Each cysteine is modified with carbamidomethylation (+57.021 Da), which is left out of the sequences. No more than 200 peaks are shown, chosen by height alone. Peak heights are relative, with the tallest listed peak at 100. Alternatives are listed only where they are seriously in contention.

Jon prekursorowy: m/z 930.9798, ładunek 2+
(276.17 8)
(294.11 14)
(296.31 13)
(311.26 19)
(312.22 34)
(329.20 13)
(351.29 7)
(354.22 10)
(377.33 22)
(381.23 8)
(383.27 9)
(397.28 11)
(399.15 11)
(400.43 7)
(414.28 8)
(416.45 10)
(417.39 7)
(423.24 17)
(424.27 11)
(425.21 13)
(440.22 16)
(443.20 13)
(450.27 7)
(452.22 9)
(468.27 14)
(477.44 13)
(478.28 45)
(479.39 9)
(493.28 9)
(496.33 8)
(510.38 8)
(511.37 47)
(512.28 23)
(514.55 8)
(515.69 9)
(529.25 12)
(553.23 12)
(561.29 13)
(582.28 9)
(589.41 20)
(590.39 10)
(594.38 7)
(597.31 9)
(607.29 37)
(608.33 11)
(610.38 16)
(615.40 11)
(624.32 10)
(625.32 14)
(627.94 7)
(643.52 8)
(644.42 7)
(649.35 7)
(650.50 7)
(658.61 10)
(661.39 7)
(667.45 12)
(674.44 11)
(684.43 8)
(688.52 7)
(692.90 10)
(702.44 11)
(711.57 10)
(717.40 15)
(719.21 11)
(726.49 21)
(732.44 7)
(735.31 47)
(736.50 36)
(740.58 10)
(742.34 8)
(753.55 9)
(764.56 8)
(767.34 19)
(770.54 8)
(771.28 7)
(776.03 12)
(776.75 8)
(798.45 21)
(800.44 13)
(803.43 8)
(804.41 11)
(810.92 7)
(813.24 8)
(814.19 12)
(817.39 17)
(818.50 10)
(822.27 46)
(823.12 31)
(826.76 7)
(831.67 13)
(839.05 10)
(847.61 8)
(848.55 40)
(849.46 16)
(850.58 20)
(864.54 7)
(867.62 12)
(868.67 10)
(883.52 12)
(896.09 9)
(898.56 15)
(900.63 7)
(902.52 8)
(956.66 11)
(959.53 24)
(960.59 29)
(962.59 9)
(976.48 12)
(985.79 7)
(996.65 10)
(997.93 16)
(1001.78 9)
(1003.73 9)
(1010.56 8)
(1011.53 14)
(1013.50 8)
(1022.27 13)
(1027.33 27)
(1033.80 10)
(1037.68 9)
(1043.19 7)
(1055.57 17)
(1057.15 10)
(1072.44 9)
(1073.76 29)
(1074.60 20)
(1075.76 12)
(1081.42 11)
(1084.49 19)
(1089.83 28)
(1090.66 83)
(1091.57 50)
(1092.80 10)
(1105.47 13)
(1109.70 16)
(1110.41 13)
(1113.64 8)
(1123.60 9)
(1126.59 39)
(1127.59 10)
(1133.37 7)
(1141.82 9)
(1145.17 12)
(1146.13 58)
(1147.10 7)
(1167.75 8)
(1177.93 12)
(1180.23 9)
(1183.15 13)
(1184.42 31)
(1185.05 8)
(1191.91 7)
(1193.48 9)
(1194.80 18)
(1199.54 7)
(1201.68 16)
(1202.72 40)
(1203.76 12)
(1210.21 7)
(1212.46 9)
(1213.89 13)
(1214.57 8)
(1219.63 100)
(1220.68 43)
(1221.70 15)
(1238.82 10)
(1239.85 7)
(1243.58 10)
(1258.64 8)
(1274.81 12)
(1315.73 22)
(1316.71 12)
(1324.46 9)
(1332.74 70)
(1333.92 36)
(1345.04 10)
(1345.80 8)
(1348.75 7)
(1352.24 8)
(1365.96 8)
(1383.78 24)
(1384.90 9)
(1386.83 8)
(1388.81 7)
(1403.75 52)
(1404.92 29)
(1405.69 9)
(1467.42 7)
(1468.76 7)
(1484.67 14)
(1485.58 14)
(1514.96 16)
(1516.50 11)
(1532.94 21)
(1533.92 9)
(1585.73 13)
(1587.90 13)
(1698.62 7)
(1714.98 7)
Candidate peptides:
1. SLQEALENQLKETTEK, probability 99%
Mods: none; Molecular formula: C78H133N21O31; Theoretical neutral mass: 1859.9476 Da; Backbone bonds with an ion: 13 of 15; Protein's organism: Sus scrofa; Observed mass: 1859.945 Da
Matched peaks: {"276.17": "y2", "311.26": "b3-H2O", "312.22": "b3-NH3", "329.20": "b3", "377.33": "y3", "440.22": "b4-H2O", "478.28": "y4", "479.39": "y4 isotope", "511.37": "b5-H2O", "529.25": "b5", "607.29": "y5", "608.33": "y5 isotope", "610.38": "y10^2+", "624.32": "b6-H2O", "625.32": "b6-NH3", "717.40": "y6-H2O", "735.31": "y6", "771.28": "b7", "848.55": "y7", "849.46": "y7 isotope", "959.53": "y8-NH3", "976.48": "y8", "1013.50": "b9", "1090.66": "y9", "1091.57": "y9 isotope", "1126.59": "b10", "1127.59": "b10 isotope", "1219.63": "y10", "1220.68": "y10 isotope", "1315.73": "y11-NH3", "1316.71": "y11-NH3 isotope", "1332.74": "y11", "1333.92": "y11 isotope", "1383.78": "b12", "1384.90": "b12 isotope", "1403.75": "y12", "1404.92": "y12 isotope", "1532.94": "y13", "1533.92": "y13 isotope", "1585.73": "b14", "1714.98": "b15"}

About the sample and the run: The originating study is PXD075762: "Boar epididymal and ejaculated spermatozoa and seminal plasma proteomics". The sample derives from Sus scrofa domesticus. Recorded for this sample: strain: Pietrain; material: epididymal spermatozoa; health: mature fertile; fraction: gel band 14; extract: SDS extraction, SDS-PAGE in-gel tryptic digest. enzyme=trypsin. Instrument used: LTQ Orbitrap Velos. Fragmentation used: CID. Fragment m/z values are accurate only to about 0.5.